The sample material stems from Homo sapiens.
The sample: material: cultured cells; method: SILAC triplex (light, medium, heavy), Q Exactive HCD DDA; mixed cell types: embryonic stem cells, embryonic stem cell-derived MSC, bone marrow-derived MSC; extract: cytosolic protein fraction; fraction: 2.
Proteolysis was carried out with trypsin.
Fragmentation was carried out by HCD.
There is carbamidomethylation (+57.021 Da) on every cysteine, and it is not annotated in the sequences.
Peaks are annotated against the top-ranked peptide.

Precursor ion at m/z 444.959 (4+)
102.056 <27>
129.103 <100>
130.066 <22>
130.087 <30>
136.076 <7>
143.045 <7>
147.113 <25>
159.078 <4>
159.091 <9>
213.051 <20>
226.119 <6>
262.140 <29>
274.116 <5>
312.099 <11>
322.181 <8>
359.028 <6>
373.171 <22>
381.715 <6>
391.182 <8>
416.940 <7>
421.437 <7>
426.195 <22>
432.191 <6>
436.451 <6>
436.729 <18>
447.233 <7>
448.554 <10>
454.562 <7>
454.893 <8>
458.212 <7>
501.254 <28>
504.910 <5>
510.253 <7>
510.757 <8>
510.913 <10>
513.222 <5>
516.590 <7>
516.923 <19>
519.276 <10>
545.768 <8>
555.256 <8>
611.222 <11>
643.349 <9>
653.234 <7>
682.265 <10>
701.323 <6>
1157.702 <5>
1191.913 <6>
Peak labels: y1 = 147.113, y2 = 262.140, y3 = 391.182, y4 = 519.276, y8++ = 510.253, y9++ = 545.768, y11+++ = 454.562, y12+++ = 516.590, y1-H2O = 129.103, y1-NH3 = 130.087, y3-H2O = 373.171, y7-H2O++ = 436.729, y8-H2O++ = 501.254, b2-NH3 = 213.051, internal DWR = 458.212, Imm-E = 102.056, Imm-W = 159.091, y11+++ 13C = 454.893, y8++ 13C = 510.757
Best hit: NDWRDAEENKKEDK - very high, 99%
PTMs: none
From protein: Caldesmon (CALD1, Q05682)
Order taken from the database: N1-D2, R4-D5, E7-K10